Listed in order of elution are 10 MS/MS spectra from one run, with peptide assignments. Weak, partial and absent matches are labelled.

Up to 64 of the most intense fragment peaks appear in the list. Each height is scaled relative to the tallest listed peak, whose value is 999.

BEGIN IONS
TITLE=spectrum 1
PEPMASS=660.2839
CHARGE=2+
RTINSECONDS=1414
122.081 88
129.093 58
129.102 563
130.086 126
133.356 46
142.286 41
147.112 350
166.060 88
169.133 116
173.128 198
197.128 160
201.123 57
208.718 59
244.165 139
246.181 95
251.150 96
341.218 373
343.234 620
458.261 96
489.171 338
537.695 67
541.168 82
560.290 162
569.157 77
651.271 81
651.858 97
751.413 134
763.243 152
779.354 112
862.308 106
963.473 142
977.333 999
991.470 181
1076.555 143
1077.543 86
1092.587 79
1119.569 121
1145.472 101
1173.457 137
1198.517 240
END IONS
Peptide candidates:
#1 C[Carbamidomethyl]Q[Ammonia-loss]C[Carbamidomethyl]HGHVDPVK (prob. 0.75)
Marked peaks: 977.333 is b8; 343.234 is y3; 129.102 is y1-H2O; 147.112 is y1; 489.171 is b8++; 197.128 is internal PV; 763.243 is b6; 1173.457 is b10; 751.413 is y7; 130.086 is y1-NH3; 169.133 is internal PV-CO; 862.308 is b7; 458.261 is y4; 246.181 is y2; 541.168 is a4; 569.157 is b4; 537.695 is b9++

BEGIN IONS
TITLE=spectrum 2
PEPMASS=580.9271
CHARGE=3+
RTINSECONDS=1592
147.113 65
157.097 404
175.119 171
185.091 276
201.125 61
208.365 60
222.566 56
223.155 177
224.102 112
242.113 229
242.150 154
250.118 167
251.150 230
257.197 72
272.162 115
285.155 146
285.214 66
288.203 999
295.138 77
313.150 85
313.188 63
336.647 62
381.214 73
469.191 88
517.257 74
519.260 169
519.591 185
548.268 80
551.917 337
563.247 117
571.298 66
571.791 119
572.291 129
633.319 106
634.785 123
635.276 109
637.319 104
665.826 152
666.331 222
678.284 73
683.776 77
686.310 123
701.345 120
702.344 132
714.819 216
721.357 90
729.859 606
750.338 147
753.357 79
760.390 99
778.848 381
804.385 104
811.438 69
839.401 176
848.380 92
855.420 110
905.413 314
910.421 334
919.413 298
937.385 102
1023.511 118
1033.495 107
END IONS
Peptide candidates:
#1 SPGAGPSLHHS[Phospho]TEDLR (prob. 0.95)
Monoisotopic mass: 1739.7628 Da
Matched intensity: 61%
Marked peaks: 288.203 is y2; 729.859 is y14-H3PO4++; 157.097 is a2; 778.848 is y14++; 551.917 is y15+++; 185.091 is b2; 251.150 is internal LH; 242.113 is b3; 666.331 is y12-H3PO4++ isotope; 714.819 is y12++; 223.155 is internal LH-CO; 839.401 is y7-H3PO4; 175.119 is y1; 665.826 is y12-H3PO4++; 750.338 is y13++; 285.155 is a4; 702.344 is y6-H3PO4; 572.291 is internal PSLHH; 686.310 is y11++; 701.345 is y13-H3PO4++; 224.102 is b3-H2O; 633.319 is y5; 637.319 is y11-H3PO4++; 937.385 is y7; 469.191 is y7++; 313.150 is b4; 548.268 is precursor-H3PO4+++; 295.138 is b4-H2O; 201.125 is internal SL

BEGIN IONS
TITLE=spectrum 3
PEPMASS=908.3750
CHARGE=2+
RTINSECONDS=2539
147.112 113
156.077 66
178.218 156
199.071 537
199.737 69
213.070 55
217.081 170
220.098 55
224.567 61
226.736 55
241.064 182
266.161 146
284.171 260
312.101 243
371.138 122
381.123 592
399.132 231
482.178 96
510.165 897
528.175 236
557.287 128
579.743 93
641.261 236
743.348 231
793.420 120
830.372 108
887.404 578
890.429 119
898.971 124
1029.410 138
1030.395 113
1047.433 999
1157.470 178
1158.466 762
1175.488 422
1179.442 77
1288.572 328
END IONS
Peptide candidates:
#1 C[Pyro-carbamidomethyl]PASEIQC[Carbamidomethyl]GSGEC[Carbamidomethyl]IHK (prob. 0.75)
Marked peaks: 1047.433 is y9; 510.165 is b5-H2O; 1158.466 is y10-NH3; 381.123 is b4-H2O; 887.404 is y8; 199.071 is internal SE-H2O; 1175.488 is y10; 1288.572 is y11; 284.171 is y2; 312.101 is b3; 528.175 is b5; 641.261 is b6; 399.132 is b4; 743.348 is y6; 241.064 is b2; 1157.470 is y10-H2O; 217.081 is internal SE; 266.161 is y2-H2O; 1029.410 is y9-H2O; 557.287 is y4; 371.138 is a4; 147.112 is y1; 1030.395 is y9-NH3; 830.372 is y7; 579.743 is y10-NH3++; 213.070 is a2

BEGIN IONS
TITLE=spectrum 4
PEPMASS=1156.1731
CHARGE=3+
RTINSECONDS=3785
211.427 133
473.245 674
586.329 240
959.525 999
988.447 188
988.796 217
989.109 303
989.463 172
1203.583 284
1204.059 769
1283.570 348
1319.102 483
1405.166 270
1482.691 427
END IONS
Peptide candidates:
#1 DGSDEPGTAAC[Carbamidomethyl]PN[Ammonia-loss]GSFHC[Carbamidomethyl]TNTGYKPLYIPSNR (prob. 0.20)
#2 DGSDEPGTAAC[Carbamidomethyl]PNGSFHC[Carbamidomethyl]TN[Ammonia-loss]TGYKPLYIPSNR (prob. 0.20)
Marked peaks (top candidate): 959.525 is y8; 473.245 is y4; 1319.102 is y23++; 1283.570 is y22++; 1203.583 is y21++; 1405.166 is y25++; 586.329 is y5

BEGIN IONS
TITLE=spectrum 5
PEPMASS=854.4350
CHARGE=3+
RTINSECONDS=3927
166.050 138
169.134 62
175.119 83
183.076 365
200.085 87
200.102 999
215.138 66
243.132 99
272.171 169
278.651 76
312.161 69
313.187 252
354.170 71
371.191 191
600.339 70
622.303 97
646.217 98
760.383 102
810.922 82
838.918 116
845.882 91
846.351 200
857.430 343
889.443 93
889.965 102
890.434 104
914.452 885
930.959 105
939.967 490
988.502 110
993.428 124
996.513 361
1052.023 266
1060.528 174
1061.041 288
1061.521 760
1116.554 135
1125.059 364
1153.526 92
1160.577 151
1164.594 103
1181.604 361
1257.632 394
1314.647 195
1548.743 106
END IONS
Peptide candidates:
#1 AQLEQLTTKD[Dehydrated]HGPVFGPC[Carbamidomethyl]SQLPR (prob. 0.85)
Monoisotopic mass: 2560.2856 Da
Matched intensity: 79%
Marked peaks: 200.102 is b2; 914.452 is y8; 1061.521 is y9; 939.967 is y17++; 1257.632 is y11; 183.076 is b2-NH3; 1125.059 is y20++; 996.513 is y18++; 1181.604 is y21++; 857.430 is y7; 1052.023 is y19-NH3++; 313.187 is b3; 1314.647 is y12; 371.191 is internal QLE; 1060.528 is y19++; 272.171 is y2; 1160.577 is y10; 1116.554 is y20-NH3++; 838.918 is y15++; 1548.743 is y14; 930.959 is y17-H2O++; 760.383 is y6; 243.132 is internal LE; 889.443 is y16++; 175.119 is y1; 600.339 is y5; 215.138 is internal LT

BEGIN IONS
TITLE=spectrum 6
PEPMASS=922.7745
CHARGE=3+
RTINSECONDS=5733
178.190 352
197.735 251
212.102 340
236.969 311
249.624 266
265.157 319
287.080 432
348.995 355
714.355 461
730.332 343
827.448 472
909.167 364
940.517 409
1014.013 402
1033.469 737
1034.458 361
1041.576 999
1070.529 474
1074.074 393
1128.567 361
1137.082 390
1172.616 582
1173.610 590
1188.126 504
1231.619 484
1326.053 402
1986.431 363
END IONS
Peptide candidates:
#1 GSC[Carbamidomethyl]STEVEKETQEKMTILQTYFR at M+1 (prob. 0.90)
Monoisotopic mass: 2764.3048 Da
Matched intensity: 44%
Marked peaks: 1041.576 is y8; 1173.610 is y9 isotope; 1172.616 is y9; 827.448 is y6; 714.355 is y5; 287.080 is b3-H2O; 940.517 is y7; 1014.013 is y16-H2O++; 1137.082 is y18++; 1128.567 is y18-NH3++

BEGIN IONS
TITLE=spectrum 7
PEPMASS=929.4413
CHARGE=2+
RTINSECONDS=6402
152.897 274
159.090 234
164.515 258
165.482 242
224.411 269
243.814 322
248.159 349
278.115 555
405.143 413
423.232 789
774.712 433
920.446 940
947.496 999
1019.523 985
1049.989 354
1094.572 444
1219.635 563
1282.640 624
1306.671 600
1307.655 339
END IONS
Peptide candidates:
#1 ASMDFSTVVSEEDLVTK (prob. 0.90)
Monoisotopic mass: 1856.8714 Da
Matched intensity: 39%
Marked peaks: 1019.523 is y9; 920.446 is y8; 1306.671 is y12; 1219.635 is y11; 405.143 is b4; 248.159 is y2

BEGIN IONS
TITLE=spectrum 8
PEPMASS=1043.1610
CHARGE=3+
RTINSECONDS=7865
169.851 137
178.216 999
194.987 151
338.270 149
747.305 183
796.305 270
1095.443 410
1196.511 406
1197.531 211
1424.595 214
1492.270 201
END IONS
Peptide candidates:
#1 DLTQEQTEKLLQFQDLTGIESMDQC[Carbamidomethyl]R at M+1 (prob. 0.60)
Marked peaks: 1095.443 is y9; 1196.511 is y10; 796.305 is y6; 1424.595 is y12

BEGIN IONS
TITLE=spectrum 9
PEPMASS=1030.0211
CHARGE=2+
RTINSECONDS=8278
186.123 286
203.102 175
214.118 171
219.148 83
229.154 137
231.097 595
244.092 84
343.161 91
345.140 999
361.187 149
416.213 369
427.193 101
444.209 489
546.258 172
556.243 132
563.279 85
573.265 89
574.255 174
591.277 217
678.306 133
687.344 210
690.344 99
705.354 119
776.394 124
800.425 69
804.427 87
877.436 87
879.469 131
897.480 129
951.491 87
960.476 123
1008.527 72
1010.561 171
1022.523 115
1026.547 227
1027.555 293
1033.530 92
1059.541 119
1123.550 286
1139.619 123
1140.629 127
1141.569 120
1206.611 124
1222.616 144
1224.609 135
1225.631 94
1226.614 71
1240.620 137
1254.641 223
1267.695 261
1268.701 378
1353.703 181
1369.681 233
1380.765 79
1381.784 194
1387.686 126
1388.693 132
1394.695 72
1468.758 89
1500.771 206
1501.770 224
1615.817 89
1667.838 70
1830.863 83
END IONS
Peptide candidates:
#1 TENVFVDEPLIHATTYIP (prob. 0.90)
Monoisotopic mass: 2058.0310 Da
Matched intensity: 43%
Marked peaks: 345.140 is b3; 231.097 is b2; 444.209 is b4; 416.213 is a4; 1369.681 is y12; 591.277 is b5; 203.102 is a2; 574.255 is b5-NH3; 1010.561 is y9-H2O; 361.187 is internal NVF; 229.154 is y2; 1240.620 is b11-NH3; 897.480 is y8-H2O; 690.344 is b6; 343.161 is internal ENV; 1615.817 is y14; 573.265 is b5-H2O; 1468.758 is y13; 563.279 is a5; 1830.863 is b16; 1394.695 is b12; 1667.838 is b15

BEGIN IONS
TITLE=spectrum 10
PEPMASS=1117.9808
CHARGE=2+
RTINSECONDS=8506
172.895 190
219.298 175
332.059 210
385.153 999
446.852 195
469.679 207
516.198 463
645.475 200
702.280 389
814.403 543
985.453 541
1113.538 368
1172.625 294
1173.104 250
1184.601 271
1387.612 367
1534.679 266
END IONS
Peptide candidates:
#1 C[Carbamidomethyl]IQ[Ammonia-loss]MWFDSAQGNPNEEVAR (prob. 0.40)
Marked peaks: 385.153 is b3; 814.403 is y7; 985.453 is y9; 516.198 is b4; 702.280 is b5; 1113.538 is y10

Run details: organism=Homo sapiens. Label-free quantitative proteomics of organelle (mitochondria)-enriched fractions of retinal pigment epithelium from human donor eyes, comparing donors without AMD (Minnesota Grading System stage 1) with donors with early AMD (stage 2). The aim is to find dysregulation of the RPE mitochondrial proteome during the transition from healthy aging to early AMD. Experimental condition: material: retinal pigment epithelium, organelle-enriched fraction; clinical group: no AMD (Minnesota Grading System stage 1). Proteins were subjected to digestion with trypsin. Instrument used: Orbitrap Fusion Lumos.